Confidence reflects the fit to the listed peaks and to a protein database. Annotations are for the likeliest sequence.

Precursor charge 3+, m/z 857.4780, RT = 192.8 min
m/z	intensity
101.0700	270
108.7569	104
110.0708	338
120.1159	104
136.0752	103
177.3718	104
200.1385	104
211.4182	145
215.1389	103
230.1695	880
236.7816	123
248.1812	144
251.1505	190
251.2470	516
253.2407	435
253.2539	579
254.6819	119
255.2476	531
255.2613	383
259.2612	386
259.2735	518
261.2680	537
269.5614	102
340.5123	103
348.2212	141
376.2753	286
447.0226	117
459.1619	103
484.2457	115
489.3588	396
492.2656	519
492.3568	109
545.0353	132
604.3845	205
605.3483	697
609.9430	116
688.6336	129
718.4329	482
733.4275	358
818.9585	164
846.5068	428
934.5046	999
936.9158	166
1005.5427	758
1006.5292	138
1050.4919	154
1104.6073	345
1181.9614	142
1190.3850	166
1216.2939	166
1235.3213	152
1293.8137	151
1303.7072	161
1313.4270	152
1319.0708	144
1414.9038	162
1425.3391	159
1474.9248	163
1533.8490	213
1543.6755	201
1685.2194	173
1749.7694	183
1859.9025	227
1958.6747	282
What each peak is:
mz,ion
376.2753,y1 +K[+229.1629]
489.3588,y2 +L
604.3845,y3 +D
733.4275,y4 +E
846.5068,y5 +L
818.9585,y12++
492.2656,b2 +[+229.1629]-FD
605.3483,b3 +I
718.4329,b4 +I
934.5046,b6 +TD
1005.5427,b7 +A
1104.6073,b8 +V
101.0700,imm(Q)
110.0708,imm(H)
230.1695,whole tag
Best match: [+229.1629]-FDIITDAVQVQQHLEDLK[+229.1629]
Assignment confidence: firm
PTMs: a TMT 6/10/11-plex tag on the N-terminus and a TMT 6/10/11-plex tag on K18; Theoretical neutral mass: 2569.4157 Da; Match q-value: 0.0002; From protein: GST N-terminal domain-containing protein (MGAL_10B044039, A0A8B6CXS9); Position in protein: 162-179; Organism: Mytilus galloprovincialis; Order not shown by the fragments: F1-D2, T5-D6, Q9-H13

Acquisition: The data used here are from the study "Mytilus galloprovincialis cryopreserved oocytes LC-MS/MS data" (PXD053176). The sample comes from Mytilus galloprovincialis. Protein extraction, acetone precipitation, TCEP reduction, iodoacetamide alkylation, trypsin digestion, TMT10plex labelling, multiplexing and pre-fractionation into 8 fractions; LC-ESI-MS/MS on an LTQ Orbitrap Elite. Conditions of this sample: material: oocytes; multiplexed conditions: seawater control, DMSO 1.5 M, ethylene glycol 1.5 M, each cryoprotectant with flash freezing or monitored slow freezing; fraction: 5. Protease for the digest: trypsin. The measurements were made on LTQ Orbitrap Elite.